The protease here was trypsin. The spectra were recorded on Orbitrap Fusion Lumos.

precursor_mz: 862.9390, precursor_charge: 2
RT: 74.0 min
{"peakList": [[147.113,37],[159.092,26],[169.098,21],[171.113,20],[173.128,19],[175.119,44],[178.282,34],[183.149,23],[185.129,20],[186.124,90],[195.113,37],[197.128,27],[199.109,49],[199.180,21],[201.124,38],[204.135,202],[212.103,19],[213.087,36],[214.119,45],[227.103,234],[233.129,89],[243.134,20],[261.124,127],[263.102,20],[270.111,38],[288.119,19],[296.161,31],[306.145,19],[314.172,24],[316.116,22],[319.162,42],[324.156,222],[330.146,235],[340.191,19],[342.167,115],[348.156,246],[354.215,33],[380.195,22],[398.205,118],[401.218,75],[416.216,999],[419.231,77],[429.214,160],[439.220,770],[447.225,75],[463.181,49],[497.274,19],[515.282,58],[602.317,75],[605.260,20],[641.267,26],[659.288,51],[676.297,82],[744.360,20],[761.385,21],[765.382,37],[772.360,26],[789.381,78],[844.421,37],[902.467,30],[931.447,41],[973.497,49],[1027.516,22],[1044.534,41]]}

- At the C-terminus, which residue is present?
  Proline (P).

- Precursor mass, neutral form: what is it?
  That works out to 1723.863 Da: (m/z − 1.00728) × 2.

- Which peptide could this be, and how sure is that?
  #1 NVFDEAILAALEPPEP (very strong)

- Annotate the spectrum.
  186.12,a2
214.12,b2
227.10,y2-H2O
296.16,int(EAI-H2O)
314.17,int(EAI)
316.12,int(DEA)
324.16,y3-H2O
340.19,int(LEP)
342.17,y3
439.22,y4
463.18,int(FDEA)
605.26,b5
676.30,b6
761.39,a7
772.36,b7-NH3
789.38,b7
902.47,b8
973.50,b9
1027.52,b10-NH3
1044.53,b10

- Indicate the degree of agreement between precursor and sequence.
  The theoretical value, m/z 862.9407, yields a relative error of -2.0 ppm.

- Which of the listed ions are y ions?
  y3 and y4.

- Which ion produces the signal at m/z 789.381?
  m/z 789.381 is identified as b7, representing the first 7 residues (NVFDEAI), charge 1+.